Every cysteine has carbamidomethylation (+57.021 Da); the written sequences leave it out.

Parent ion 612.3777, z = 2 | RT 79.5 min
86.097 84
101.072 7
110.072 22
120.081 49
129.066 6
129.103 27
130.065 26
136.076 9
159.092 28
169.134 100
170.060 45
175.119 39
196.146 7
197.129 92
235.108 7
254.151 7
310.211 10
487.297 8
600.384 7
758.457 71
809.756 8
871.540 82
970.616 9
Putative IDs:
#1 GVPVLGTLAQLR 0.99
Formula: C55H98N16O15 | Mass error: +0.9 ppm | Explained intensity: 71% | Precursor neutral mass: 1222.741 Da | Order taken from the database: G1-P3, G6-T7, A9-L11
Peak identities:
imm L/I: 86.097
imm Q: 101.072
a2: 129.103
internal-VP-CO: 169.134
y1: 175.119
internal-VP: 197.129
b3: 254.151
y4: 487.297
y5: 600.384
y7: 758.457
y8: 871.540
y9: 970.616

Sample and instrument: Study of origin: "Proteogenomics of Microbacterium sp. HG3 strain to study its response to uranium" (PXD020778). Origin (species): Microbacterium sp. The sample: strain: HG3. The digestion used trypsin. MS used: Q Exactive HF.